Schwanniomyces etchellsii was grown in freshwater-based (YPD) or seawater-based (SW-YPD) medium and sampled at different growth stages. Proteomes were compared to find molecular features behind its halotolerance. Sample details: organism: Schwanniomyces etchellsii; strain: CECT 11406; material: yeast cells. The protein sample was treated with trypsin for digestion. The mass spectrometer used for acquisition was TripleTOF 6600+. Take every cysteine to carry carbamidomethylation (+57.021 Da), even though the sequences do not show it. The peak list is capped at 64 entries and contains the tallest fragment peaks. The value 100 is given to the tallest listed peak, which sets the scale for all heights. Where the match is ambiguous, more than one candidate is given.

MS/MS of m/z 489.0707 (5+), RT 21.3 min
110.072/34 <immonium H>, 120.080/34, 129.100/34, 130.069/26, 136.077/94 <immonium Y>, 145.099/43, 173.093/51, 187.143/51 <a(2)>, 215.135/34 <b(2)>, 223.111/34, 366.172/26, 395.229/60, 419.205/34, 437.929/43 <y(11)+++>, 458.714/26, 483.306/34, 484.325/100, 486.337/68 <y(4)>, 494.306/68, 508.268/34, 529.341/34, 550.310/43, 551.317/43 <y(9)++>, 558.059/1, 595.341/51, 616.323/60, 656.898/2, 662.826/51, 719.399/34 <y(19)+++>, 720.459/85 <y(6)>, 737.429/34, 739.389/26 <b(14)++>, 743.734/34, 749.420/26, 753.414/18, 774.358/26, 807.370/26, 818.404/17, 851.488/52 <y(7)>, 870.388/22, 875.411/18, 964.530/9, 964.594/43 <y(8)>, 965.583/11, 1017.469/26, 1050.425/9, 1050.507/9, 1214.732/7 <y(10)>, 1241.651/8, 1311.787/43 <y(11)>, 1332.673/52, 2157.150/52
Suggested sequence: ITAYNRGPDAAPLHIMPHVVLR
Match confidence: highly likely
Chemical formula: C110H177N33O28S
Intensity explained: 35%
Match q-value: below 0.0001
Order taken from the database: I1-T2, Y4-A11, P17-H18, V19-R22